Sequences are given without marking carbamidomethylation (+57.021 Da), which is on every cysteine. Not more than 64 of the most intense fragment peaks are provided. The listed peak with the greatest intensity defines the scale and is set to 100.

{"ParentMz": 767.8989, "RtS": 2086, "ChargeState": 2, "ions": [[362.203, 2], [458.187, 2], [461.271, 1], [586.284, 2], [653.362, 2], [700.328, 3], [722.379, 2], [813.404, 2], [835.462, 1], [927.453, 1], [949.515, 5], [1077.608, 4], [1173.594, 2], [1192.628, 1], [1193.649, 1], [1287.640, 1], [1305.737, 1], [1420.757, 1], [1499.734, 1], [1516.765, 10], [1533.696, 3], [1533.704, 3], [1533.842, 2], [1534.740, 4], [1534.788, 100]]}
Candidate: GGDLDKNLNFVNTK (confidence 99%)
Mods: none
Theoretical neutral mass: 1533.7787 Da
Precursor error: +2.9 ppm
Share of listed intensity explained: 84%
Bonds covered: 11 of 13
Precursor neutral mass: 1533.783 Da
Residues the ladder does not order: T13-K14
Peak identities: y3 = 362.203; y4 = 461.271; y6 = 722.379; y7 = 835.462; y8 = 949.515; y9 = 1077.608; y10 = 1192.628; y11 = 1305.737; y11++ = 653.362; y12 = 1420.757; b5 = 458.187; b6 = 586.284; b7 = 700.328; b8 = 813.404; b9 = 927.453; b11 = 1173.594; b12 = 1287.640; p = 1534.788

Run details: Sample from Chryseobacterium nematophagum. Sample conditions: material: culture supernatant (secreted proteins); time: overnight culture; extract: TCA precipitation. Enzymatic digestion was performed using trypsin. The instrument used was timsTOF HT.